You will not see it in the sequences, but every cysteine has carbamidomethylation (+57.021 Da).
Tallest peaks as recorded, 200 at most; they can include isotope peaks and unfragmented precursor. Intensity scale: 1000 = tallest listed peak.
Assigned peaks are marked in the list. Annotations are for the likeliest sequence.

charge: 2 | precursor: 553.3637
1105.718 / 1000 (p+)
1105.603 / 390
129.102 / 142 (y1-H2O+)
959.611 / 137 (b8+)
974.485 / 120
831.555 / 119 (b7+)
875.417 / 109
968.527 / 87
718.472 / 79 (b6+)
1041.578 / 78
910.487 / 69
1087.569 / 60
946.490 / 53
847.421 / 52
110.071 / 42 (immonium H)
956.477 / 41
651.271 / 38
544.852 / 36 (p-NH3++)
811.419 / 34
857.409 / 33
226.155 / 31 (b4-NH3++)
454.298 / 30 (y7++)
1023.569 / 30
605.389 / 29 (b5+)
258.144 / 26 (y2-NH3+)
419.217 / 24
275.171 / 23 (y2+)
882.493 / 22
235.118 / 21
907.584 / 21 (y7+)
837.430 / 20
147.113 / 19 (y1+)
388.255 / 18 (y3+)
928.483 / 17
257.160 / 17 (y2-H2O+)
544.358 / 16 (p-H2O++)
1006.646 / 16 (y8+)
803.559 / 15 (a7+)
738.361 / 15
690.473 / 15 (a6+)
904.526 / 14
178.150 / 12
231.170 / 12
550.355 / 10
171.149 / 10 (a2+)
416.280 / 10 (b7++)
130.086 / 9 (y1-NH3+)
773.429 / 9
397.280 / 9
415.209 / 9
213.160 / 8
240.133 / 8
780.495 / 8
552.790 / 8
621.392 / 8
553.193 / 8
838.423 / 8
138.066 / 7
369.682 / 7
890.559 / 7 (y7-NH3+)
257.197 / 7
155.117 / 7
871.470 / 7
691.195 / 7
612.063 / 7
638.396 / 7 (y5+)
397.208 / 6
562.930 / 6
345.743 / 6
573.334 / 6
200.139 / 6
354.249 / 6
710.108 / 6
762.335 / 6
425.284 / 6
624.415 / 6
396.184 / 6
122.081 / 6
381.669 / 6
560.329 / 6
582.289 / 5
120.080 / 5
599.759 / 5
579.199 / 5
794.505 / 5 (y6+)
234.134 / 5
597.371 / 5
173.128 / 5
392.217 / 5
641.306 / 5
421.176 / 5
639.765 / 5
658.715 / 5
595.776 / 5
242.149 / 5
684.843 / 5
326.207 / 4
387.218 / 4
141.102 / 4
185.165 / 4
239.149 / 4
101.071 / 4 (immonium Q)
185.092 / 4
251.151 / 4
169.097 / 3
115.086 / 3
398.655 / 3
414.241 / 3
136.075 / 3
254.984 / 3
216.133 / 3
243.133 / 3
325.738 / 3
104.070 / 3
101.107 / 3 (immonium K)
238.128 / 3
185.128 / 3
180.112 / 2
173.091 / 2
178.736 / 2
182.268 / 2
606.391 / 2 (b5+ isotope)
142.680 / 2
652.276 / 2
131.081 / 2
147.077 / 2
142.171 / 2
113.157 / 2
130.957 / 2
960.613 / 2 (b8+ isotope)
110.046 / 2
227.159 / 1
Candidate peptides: {"VVLRHIIQK": "99%"}
Mods: none
Formula: C51H92N16O11
Cleavages seen: 8 of 8
Protein: Glutathione S-transferase C-terminal domain-containing protein (GSTCD, Q8NEC7)
Location: 107-115
Species: Homo sapiens
Neutral mass: 1104.713 Da
Residues whose order the peaks leave open: none

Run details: Sample species: Homo sapiens. Prep note: protease digestion skipped. Measurements were performed with Orbitrap Fusion Lumos as the instrument.